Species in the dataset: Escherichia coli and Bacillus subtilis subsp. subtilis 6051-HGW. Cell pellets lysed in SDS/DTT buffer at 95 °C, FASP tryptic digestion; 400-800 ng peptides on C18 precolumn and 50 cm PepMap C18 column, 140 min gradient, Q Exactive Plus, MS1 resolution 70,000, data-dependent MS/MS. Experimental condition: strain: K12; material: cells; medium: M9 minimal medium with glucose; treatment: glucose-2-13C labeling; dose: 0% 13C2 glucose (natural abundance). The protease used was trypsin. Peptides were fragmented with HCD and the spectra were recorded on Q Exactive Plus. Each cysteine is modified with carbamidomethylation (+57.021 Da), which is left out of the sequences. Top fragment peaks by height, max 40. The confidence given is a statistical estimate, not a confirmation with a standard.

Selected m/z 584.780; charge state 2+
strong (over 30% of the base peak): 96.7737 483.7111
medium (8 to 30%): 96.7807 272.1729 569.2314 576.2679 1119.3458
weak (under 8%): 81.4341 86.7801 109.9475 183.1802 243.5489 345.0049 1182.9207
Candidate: CEENHKVPR - 0.60
Observed mass: 1167.545 Da
Labelled peaks:
  272.1729 y2
  576.2679 parent-17^2